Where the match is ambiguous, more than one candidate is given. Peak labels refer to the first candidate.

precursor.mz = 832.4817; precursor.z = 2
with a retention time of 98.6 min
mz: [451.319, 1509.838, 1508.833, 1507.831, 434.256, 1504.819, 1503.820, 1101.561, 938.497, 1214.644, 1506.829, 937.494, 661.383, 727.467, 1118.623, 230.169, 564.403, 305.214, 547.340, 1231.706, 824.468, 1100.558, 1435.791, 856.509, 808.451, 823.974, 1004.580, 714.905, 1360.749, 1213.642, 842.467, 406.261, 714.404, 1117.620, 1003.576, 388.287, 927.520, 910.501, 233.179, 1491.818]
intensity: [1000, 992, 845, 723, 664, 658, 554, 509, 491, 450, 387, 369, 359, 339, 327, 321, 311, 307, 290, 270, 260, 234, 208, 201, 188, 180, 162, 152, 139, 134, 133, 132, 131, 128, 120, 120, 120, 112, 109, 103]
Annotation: 451.319 [y1 +K(tmtpro)], 564.403 [y2 +L], 727.467 [y3 +Y], 856.509 [y4 +E], 1003.576 [y5 +F], 1117.620 [y6 +N], 434.256 [b1 +(tmtpro)-E], 547.340 [b2 +I], 661.383 [b3 +N], 808.451 [b4 +F], 937.494 [b5 +E], 1100.558 [b6 +Y], 1213.642 [b7 +L], 406.261 [a1], 823.974 [p-NH3++], 305.214 [cleaved tag], 824.468 [p-NH3++ isotope]
Candidate peptides:
* (tmtpro)-EINFEYLK(tmtpro) 99%
Formula: C66[13C]14H124N12[15N]4O21
Monoisotopic mass: 1662.9478 Da
Bond coverage: 7 of 7
Source protein: Golgin subfamily A member 1 (GOLGA1, Q92805)
Measured neutral mass: 1662.949 Da
Stretches of unproven order: none

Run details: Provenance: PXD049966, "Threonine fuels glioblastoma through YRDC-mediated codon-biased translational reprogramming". Taxon: Homo sapiens. The study asks how threonine and the tRNA t6A-modifying enzyme YRDC support elevated translation in glioblastoma stem cells. Proteomes of patient-derived glioblastoma stem cells grown in control or threonine-altered medium were compared using multiplexed TMTpro labelling. Recorded for this sample: strain: GSC456; material: glioblastoma stem cells; health: glioblastoma; fraction: 04. Enzyme: trypsin. Instrument = Orbitrap Fusion Lumos; fragmentation = HCD.